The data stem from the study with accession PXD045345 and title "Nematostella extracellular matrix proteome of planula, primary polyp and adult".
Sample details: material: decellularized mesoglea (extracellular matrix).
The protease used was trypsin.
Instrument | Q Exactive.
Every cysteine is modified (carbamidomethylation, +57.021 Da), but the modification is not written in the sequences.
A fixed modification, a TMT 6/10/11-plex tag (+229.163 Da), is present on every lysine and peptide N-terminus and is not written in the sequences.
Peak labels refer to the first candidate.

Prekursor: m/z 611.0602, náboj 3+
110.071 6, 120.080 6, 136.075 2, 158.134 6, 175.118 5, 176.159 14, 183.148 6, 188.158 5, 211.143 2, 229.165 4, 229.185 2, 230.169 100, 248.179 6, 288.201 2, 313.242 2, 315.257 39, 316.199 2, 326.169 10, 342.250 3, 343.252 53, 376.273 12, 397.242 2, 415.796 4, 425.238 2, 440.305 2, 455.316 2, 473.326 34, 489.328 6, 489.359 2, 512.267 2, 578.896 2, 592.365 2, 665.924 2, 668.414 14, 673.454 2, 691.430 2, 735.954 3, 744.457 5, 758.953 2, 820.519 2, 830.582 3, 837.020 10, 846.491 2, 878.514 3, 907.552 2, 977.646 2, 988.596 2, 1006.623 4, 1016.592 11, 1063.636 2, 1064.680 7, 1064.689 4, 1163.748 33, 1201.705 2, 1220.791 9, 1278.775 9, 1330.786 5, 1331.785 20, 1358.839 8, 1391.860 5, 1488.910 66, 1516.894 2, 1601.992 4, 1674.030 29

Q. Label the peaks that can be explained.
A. 120.080 is imm F, 183.148 is int(PL-CO), 211.143 is int(PL), 230.169 is whole tag, 315.257 is a1, 326.169 is int(PLD), 343.252 is b1, 376.273 is y1, 415.796 is y3^2+, 425.238 is int(PLDV), 440.305 is b2, 455.316 is y2-H2O, 473.326 is y2, 489.328 is y4^2+, 512.267 is int(PLDVS), 592.365 is int(SFK), 668.414 is b4, 691.430 is int(VSFK), 735.954 is y9-H2O^2+, 830.582 is y3, 977.646 is y4, 1064.689 is y5, 1163.748 is y6, 1278.775 is y7, 1358.839 is b8, 1391.860 is y8, 1488.910 is y9

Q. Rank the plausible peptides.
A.
- IPLDVSFKPK [99%]